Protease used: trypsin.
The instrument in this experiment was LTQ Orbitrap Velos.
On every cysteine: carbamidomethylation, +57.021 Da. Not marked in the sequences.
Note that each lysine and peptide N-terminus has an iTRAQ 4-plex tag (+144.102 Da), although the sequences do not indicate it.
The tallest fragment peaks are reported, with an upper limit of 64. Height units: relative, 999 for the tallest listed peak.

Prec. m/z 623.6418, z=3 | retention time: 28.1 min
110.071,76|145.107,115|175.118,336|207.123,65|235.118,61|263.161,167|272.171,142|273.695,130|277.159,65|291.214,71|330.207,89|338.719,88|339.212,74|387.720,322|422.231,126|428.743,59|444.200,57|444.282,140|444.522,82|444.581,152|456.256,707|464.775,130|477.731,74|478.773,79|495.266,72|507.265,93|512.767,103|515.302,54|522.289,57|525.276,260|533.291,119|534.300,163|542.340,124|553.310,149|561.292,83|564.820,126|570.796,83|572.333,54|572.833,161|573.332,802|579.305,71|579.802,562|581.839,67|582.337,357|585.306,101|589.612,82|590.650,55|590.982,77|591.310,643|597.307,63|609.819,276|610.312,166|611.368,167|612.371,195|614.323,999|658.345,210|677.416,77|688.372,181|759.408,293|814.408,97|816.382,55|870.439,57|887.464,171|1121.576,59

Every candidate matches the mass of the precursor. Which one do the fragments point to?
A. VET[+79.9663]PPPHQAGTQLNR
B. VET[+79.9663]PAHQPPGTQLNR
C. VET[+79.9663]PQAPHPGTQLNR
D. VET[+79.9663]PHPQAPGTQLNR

Chosen: A (VET[+79.9663]PPPHQAGTQLNR).

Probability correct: 99%
Annotated peaks: y5-17 614.323, b3-98 456.256, y1 175.118, y7 759.408, y11^2+ 609.819, y12^2+ 658.345, y6 688.372, y8 887.464, y11^2+ iso1 610.312, b4-98 553.310, tag ion 145.107, y9^2+ 512.767, y10^2+ 561.292, b10-98^2+ 570.796, p-98^3+ 590.982, imm(H) 110.071, y10 1121.576, y8-17 870.439